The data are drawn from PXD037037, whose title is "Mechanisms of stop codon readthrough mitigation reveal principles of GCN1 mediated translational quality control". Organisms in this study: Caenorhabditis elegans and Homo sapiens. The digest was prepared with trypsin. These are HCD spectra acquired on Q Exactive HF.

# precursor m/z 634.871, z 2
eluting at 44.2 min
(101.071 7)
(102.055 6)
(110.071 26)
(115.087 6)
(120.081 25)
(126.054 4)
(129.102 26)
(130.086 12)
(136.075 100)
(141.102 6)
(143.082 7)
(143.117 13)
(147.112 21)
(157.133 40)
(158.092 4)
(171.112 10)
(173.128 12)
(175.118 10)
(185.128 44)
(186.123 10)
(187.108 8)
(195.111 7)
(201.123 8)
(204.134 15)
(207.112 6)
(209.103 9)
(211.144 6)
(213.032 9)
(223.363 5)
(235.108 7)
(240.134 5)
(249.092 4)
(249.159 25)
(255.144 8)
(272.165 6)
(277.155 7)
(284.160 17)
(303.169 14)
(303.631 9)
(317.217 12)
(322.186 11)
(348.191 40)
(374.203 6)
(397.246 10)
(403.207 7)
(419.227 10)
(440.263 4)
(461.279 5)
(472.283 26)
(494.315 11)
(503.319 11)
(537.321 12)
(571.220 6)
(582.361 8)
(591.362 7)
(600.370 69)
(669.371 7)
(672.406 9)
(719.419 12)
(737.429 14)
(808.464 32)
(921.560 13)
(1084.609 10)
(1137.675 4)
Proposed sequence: LAYIAHPK(cm)LGK (confidence 75%)
Observed mass: 1267.727 Da
Fragment ions: immonium H (110.07); y(1)-H2O (129.10); y(1)-NH3 (130.09); immonium Y (136.08); int. LG-CO (143.12); y(1) (147.11); a(2) (157.13); int. LG (171.11); b(2) (185.13); y(2)-H2O (186.12); y(2)-NH3 (187.11); y(2) (204.13); int. AY-CO (207.11); int. AH (209.10); int. AY (235.11); int. YI-CO (249.16); int. YI (277.16); int. PK(cm) (284.16); y(3) (317.22); int. IAH (322.19); b(3) (348.19); int. PK(cm)L (397.25); int. AYIA (419.23); b(4) (461.28); y(4) (503.32); y(5) (600.37); b(6) (669.37); y(6) (737.43); y(7) (808.46); y(8) (921.56); y(9) (1084.61)